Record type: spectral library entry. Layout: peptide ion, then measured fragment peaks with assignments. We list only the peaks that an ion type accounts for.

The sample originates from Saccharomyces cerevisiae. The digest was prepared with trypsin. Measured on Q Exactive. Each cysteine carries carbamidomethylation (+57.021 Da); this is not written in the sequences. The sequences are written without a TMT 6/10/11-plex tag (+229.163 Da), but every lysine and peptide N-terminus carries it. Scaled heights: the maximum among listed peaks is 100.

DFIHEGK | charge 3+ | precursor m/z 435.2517
m/z 110.072 intensiteit 100 [H immonium]
m/z 120.081 intensiteit 11 [F immonium]
m/z 230.171 intensiteit 25 [cleaved tag]
m/z 233.165 intensiteit 6 [FI-CO internal]
m/z 239.114 intensiteit 3 [HE-CO internal]
m/z 249.099 intensiteit 1 [HE-H2O internal]
m/z 261.161 intensiteit 2 [FI internal]
m/z 267.110 intensiteit 2 [HE internal]
m/z 345.198 intensiteit 26 [b1]
m/z 350.204 intensiteit 4 [y4++]
m/z 371.709 intensiteit 2 [b4++]
m/z 376.277 intensiteit 25 [y1]
m/z 433.298 intensiteit 27 [y2]
m/z 464.272 intensiteit 19 [a2]
m/z 492.267 intensiteit 45 [b2]
m/z 544.330 intensiteit 5 [y3-H2O]
m/z 562.341 intensiteit 27 [y3]
m/z 577.356 intensiteit 13 [a3]
m/z 605.351 intensiteit 34 [b3]
m/z 699.400 intensiteit 5 [y4]
m/z 742.412 intensiteit 2 [b4]
Chance of being right: 99%

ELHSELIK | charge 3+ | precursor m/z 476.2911
m/z 110.072 intensiteit 100 [H immonium]
m/z 189.087 intensiteit 4 [SE-CO internal]
m/z 199.072 intensiteit 2 [SE-H2O internal]
m/z 217.083 intensiteit 8 [SE internal]
m/z 223.156 intensiteit 1 [LH-CO internal]
m/z 225.099 intensiteit 2 [HS internal]
m/z 230.171 intensiteit 42 [cleaved tag]
m/z 251.151 intensiteit 3 [LH internal]
m/z 305.182 intensiteit 41 [b3++]
m/z 330.167 intensiteit 2 [SEL internal]
m/z 331.219 intensiteit 7 [a1]
m/z 339.693 intensiteit 24 [b4-H2O++]
m/z 348.698 intensiteit 20 [b4++]
m/z 359.214 intensiteit 40 [b1]
m/z 359.250 intensiteit 2 [y1-NH3]
m/z 376.277 intensiteit 60 [y1]
m/z 404.215 intensiteit 16 [b5-H2O++]
m/z 413.220 intensiteit 16 [b5++]
m/z 444.303 intensiteit 12 [a2]
m/z 460.757 intensiteit 2 [b6-H2O++]
m/z 469.762 intensiteit 3 [b6++]
m/z 472.298 intensiteit 64 [b2]
m/z 489.361 intensiteit 39 [y2]
m/z 581.362 intensiteit 6 [a3]
m/z 602.445 intensiteit 22 [y3]
m/z 609.357 intensiteit 11 [b3]
m/z 678.381 intensiteit 2 [b4-H2O]
m/z 696.390 intensiteit 3 [b4]
m/z 713.479 intensiteit 3 [y4-H2O]
m/z 731.489 intensiteit 6 [y4]
m/z 797.439 intensiteit 2 [a5]
m/z 807.423 intensiteit 2 [b5-H2O]
m/z 818.520 intensiteit 9 [y5]
m/z 825.432 intensiteit 4 [b5]
Chance of being right: 99%

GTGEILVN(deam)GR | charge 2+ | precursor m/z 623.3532
m/z 112.087 intensiteit 7 [R-NH3 immonium]
m/z 158.093 intensiteit 11 [y1-NH3]
m/z 175.119 intensiteit 22 [y1]
m/z 215.114 intensiteit 9 [y2-NH3]
m/z 230.171 intensiteit 100 [cleaved tag]
m/z 232.141 intensiteit 92 [y2]
m/z 259.198 intensiteit 3 [a1]
m/z 287.192 intensiteit 12 [b1]
m/z 329.158 intensiteit 2 [y3-H2O]
m/z 330.142 intensiteit 7 [y3-NH3]
m/z 347.168 intensiteit 28 [y3]
m/z 388.241 intensiteit 4 [b2]
m/z 429.210 intensiteit 3 [y4-NH3]
m/z 445.262 intensiteit 4 [b3]
m/z 546.311 intensiteit 9 [a4]
m/z 574.304 intensiteit 41 [b4]
m/z 614.349 intensiteit 3 [precursor-H2O++]
m/z 659.392 intensiteit 11 [a5]
m/z 672.406 intensiteit 3 [y6]
m/z 687.389 intensiteit 33 [b5]
m/z 772.484 intensiteit 3 [a6]
m/z 800.473 intensiteit 25 [b6]
m/z 858.469 intensiteit 2 [y8]
m/z 871.545 intensiteit 2 [a7]
m/z 899.544 intensiteit 5 [b7]
m/z 1014.569 intensiteit 12 [b8]
Chance of being right: 99%

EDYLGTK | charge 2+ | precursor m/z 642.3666
m/z 136.076 intensiteit 18 [Y immonium]
m/z 230.171 intensiteit 100 [cleaved tag]
m/z 331.219 intensiteit 16 [a1]
m/z 359.214 intensiteit 22 [b1]
m/z 376.277 intensiteit 28 [y1]
m/z 474.241 intensiteit 64 [b2]
m/z 477.325 intensiteit 8 [y2]
m/z 534.346 intensiteit 30 [y3]
m/z 609.310 intensiteit 9 [a3]
m/z 633.362 intensiteit 6 [precursor-H2O++]
m/z 637.305 intensiteit 31 [b3]
m/z 647.431 intensiteit 16 [y4]
m/z 722.394 intensiteit 10 [a4]
m/z 750.389 intensiteit 17 [b4]
m/z 807.410 intensiteit 12 [b5]
m/z 810.494 intensiteit 24 [y5]
m/z 880.462 intensiteit 4 [a6]
m/z 890.451 intensiteit 3 [b6-H2O]
m/z 908.460 intensiteit 7 [b6]
m/z 925.524 intensiteit 9 [y6]
Chance of being right: 99%

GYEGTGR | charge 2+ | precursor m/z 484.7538
m/z 112.087 intensiteit 42 [R-NH3 immonium]
m/z 136.076 intensiteit 45 [Y immonium]
m/z 141.066 intensiteit 7 [GT-H2O internal]
m/z 157.109 intensiteit 7 [y1-H2O]
m/z 158.093 intensiteit 89 [y1-NH3]
m/z 159.077 intensiteit 7 [GT internal]
m/z 175.119 intensiteit 100 [y1]
m/z 198.088 intensiteit 13 [GTG-H2O internal]
m/z 215.114 intensiteit 34 [y2-NH3]
m/z 216.098 intensiteit 4 [GTG internal]
m/z 230.171 intensiteit 98 [cleaved tag]
m/z 232.141 intensiteit 14 [y2]
m/z 259.198 intensiteit 8 [a1]
m/z 265.120 intensiteit 3 [YE-CO internal]
m/z 287.193 intensiteit 24 [b1]
m/z 293.114 intensiteit 8 [YE internal]
m/z 316.162 intensiteit 11 [y3-NH3]
m/z 333.189 intensiteit 9 [y3]
m/z 373.184 intensiteit 15 [y4-NH3]
m/z 390.210 intensiteit 53 [y4]
m/z 422.261 intensiteit 29 [a2]
m/z 450.256 intensiteit 46 [b2]
m/z 501.241 intensiteit 4 [y5-H2O]
m/z 502.224 intensiteit 4 [y5-NH3]
m/z 519.253 intensiteit 9 [y5]
m/z 551.303 intensiteit 23 [a3]
m/z 579.299 intensiteit 54 [b3]
m/z 608.325 intensiteit 9 [a4]
m/z 618.308 intensiteit 5 [b4-H2O]
m/z 636.320 intensiteit 68 [b4]
m/z 682.317 intensiteit 13 [y6]
m/z 709.373 intensiteit 37 [a5]
m/z 719.355 intensiteit 8 [b5-H2O]
m/z 737.368 intensiteit 20 [b5]
m/z 776.373 intensiteit 5 [b6-H2O]
m/z 794.385 intensiteit 9 [b6]
Chance of being right: 99%